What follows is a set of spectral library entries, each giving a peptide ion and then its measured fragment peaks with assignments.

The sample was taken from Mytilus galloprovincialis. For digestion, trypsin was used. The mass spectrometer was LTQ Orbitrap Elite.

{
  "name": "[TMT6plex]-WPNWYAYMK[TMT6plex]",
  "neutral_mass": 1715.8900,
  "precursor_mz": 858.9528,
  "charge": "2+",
  "productMz": [101.298, 108.949, 112.138, 119.188, 120.080, 120.176, 143.880, 144.980, 157.131, 159.091, 163.125, 173.150, 175.156, 187.977, 188.160, 191.087, 208.471, 211.799, 212.103, 218.763, 227.100, 230.170, 230.917, 239.933, 248.181, 250.252, 253.242, 255.261, 257.255, 261.269, 276.570, 278.749, 297.495, 376.275, 378.019, 388.254, 390.483, 398.183, 416.249, 429.088, 507.315, 512.091, 521.355, 569.739, 577.563, 663.722, 670.379, 682.243, 712.768, 736.835, 741.415, 789.199, 877.537, 892.130, 902.202, 904.476, 951.977, 991.206, 1118.259, 1230.708, 1236.530, 1300.325, 1301.647, 1415.580],
  "intensity": [5, 3, 3, 3, 4, 4, 3, 3, 4, 10, 3, 5, 8, 5, 8, 3, 4, 3, 15, 4, 4, 100, 4, 3, 5, 4, 67, 100, 41, 51, 4, 4, 4, 11, 4, 21, 4, 8, 19, 5, 5, 4, 6, 5, 5, 5, 13, 5, 7, 6, 24, 5, 8, 6, 5, 20, 6, 6, 7, 7, 7, 8, 31, 7],
  "ann": ["", "", "", "", "", "", "", "", "", "imm. W", "", "", "", "", "", "", "", "", "", "", "", "whole tag", "", "", "", "", "", "", "", "", "", "", "", "y1", "", "a1", "", "", "b1", "", "y2", "", "", "", "", "", "y3", "", "", "", "y4", "", "", "", "", "y5", "", "", "", "", "", "", "y8", ""]
}
Confidence: 99%

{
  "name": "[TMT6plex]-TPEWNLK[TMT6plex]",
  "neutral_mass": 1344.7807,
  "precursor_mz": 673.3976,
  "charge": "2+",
  "productMz": [110.071, 120.081, 132.141, 136.076, 159.091, 173.150, 175.119, 176.160, 186.153, 188.160, 199.108, 227.103, 230.170, 248.181, 251.247, 253.241, 255.248, 257.255, 259.197, 261.268, 287.191, 303.223, 330.270, 331.218, 349.305, 376.275, 448.829, 463.309, 489.360, 508.058, 527.227, 529.318, 557.314, 559.192, 603.403, 625.836, 625.902, 728.063, 737.595, 755.048, 775.705, 789.482, 789.682, 802.562, 834.797, 843.433, 857.436, 900.513, 918.526, 962.651, 991.951, 1015.579, 1021.585, 1117.634, 1147.656, 1161.688, 1180.971, 1187.658, 1188.667, 1191.662, 1208.656, 1247.097, 1257.580, 1340.222],
  "intensity": [9, 3, 3, 3, 5, 4, 3, 3, 4, 6, 4, 6, 62, 4, 77, 62, 7, 77, 3, 100, 10, 17, 3, 22, 4, 21, 3, 3, 10, 2, 6, 6, 9, 3, 18, 3, 3, 3, 3, 3, 3, 17, 3, 3, 3, 3, 6, 3, 6, 4, 3, 47, 4, 3, 3, 4, 4, 11, 29, 9, 3, 4, 4, 4],
  "ann": ["", "", "", "", "imm. W", "", "", "", "", "", "", "", "whole tag", "", "", "", "", "", "", "", "", "a1", "", "b1", "", "y1", "", "", "y2", "", "int(PEWN)", "a3", "b3", "", "y3", "", "", "", "", "", "", "y4", "", "", "", "", "b5", "y5-H2O", "y5", "", "", "y6", "", "", "", "", "", "", "", "", "", "", "", ""]
}
Confidence: 99%

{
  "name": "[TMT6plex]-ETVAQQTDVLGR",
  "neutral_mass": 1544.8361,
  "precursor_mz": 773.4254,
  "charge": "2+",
  "productMz": [101.070, 136.075, 158.092, 175.119, 201.123, 214.783, 230.170, 232.140, 244.849, 253.242, 257.255, 259.274, 261.268, 320.872, 328.198, 331.218, 345.225, 359.213, 392.948, 397.256, 432.265, 444.292, 460.261, 504.782, 514.295, 515.309, 531.334, 542.293, 559.328, 595.446, 630.366, 633.378, 653.677, 724.341, 758.424, 777.095, 822.094, 831.966, 833.952, 875.174, 886.475, 916.486, 987.524, 1023.083, 1086.584, 1102.560, 1164.989, 1171.036, 1187.631, 1261.980, 1316.670, 1346.693, 1371.689, 1378.830, 1386.751, 1387.725, 1388.719, 1390.731, 1392.718, 1402.846, 1430.957, 1494.510, 1494.751, 1497.363],
  "intensity": [5, 5, 4, 13, 4, 3, 28, 5, 3, 33, 32, 38, 50, 3, 3, 10, 3, 10, 3, 3, 5, 23, 16, 3, 3, 3, 5, 5, 18, 4, 24, 5, 3, 4, 14, 3, 4, 4, 3, 4, 6, 5, 30, 6, 11, 20, 4, 4, 24, 4, 17, 5, 15, 4, 6, 18, 100, 18, 9, 6, 7, 5, 5, 5],
  "ann": ["imm. Q", "", "y1-NH3", "y1", "", "", "whole tag", "y2", "", "", "", "", "", "", "y3-NH3", "a1", "y3", "b1", "", "", "a2", "y4", "b2", "", "", "", "a3", "y5-NH3", "b3", "", "b4", "", "", "", "b5", "", "", "", "", "", "b6", "y8", "b7", "", "y10", "b8", "", "", "y11", "", "", "", "", "", "", "", "", "", "", "", "", "", "", ""]
}
Confidence: 99%

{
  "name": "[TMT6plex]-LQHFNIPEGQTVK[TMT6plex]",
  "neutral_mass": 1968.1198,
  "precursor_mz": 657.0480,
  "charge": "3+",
  "productMz": [110.071, 120.081, 136.076, 141.102, 157.133, 169.097, 175.119, 188.159, 199.108, 227.103, 230.170, 240.134, 248.181, 253.242, 257.255, 261.269, 271.177, 315.259, 343.254, 376.276, 401.287, 414.327, 442.324, 471.313, 473.324, 475.344, 547.341, 576.391, 586.379, 590.348, 608.372, 661.386, 732.425, 755.438, 761.471, 763.935, 786.472, 789.655, 804.385, 824.460, 869.484, 873.504, 890.513, 965.159, 970.213, 987.568, 1002.864, 1119.797, 1154.609, 1174.112, 1273.641, 1275.644, 1369.681, 1370.686, 1373.683, 1389.012, 1416.998, 1430.752, 1438.069, 1527.791, 1544.942, 1554.371, 1656.866, 1715.324],
  "intensity": [34, 30, 8, 6, 5, 9, 11, 7, 7, 7, 60, 6, 7, 80, 80, 100, 4, 14, 35, 21, 13, 7, 29, 36, 5, 13, 6, 13, 4, 6, 37, 15, 33, 9, 12, 4, 13, 4, 5, 6, 15, 6, 7, 4, 5, 21, 5, 4, 5, 5, 8, 7, 9, 19, 10, 5, 5, 23, 5, 10, 5, 5, 8, 6],
  "ann": ["imm. H", "imm. F", "", "", "", "", "", "", "", "", "whole tag", "", "", "", "", "", "", "a1", "b1", "y1", "", "", "", "b2", "", "y2", "", "y3", "", "", "b3", "", "", "b4", "y5", "", "", "", "", "", "b5", "", "y6", "", "", "y7", "", "", "", "", "", "", "", "", "", "", "", "", "", "", "", "", "", ""]
}
Confidence: 99%

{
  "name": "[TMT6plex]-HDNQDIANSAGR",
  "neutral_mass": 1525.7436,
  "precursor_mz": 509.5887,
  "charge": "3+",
  "productMz": [101.070, 107.510, 110.071, 119.551, 139.971, 145.097, 155.948, 162.228, 175.119, 180.621, 184.360, 185.393, 188.240, 192.028, 193.241, 193.680, 194.942, 202.532, 205.018, 206.486, 228.134, 230.171, 232.140, 236.747, 242.933, 253.242, 257.256, 259.275, 281.432, 303.178, 305.637, 322.333, 333.712, 334.597, 376.275, 380.285, 382.238, 395.800, 396.576, 429.089, 447.311, 466.668, 470.721, 482.255, 504.253, 525.582, 527.556, 575.291, 578.892, 595.423, 596.298, 600.359, 624.853, 631.246, 635.893, 643.631, 669.596, 688.180, 743.836, 824.515, 825.598, 839.386, 859.417, 1091.872],
  "intensity": [25, 9, 21, 10, 9, 19, 10, 10, 47, 10, 10, 9, 10, 9, 11, 10, 12, 9, 11, 10, 10, 46, 16, 10, 12, 76, 78, 100, 11, 21, 18, 12, 12, 13, 43, 12, 12, 12, 12, 14, 16, 14, 15, 20, 50, 14, 13, 100, 17, 15, 20, 16, 25, 15, 16, 17, 22, 15, 16, 17, 17, 44, 18, 21],
  "ann": ["imm. Q", "", "imm. H", "", "", "", "", "", "y1", "", "", "", "", "", "", "", "", "", "", "", "", "whole tag", "y2", "", "", "", "", "", "", "y3", "", "", "", "", "", "", "", "", "", "", "", "", "", "b2", "y5", "", "", "y6", "", "", "b3", "", "", "", "", "", "", "", "", "", "", "b5", "", ""]
}
Confidence: 99%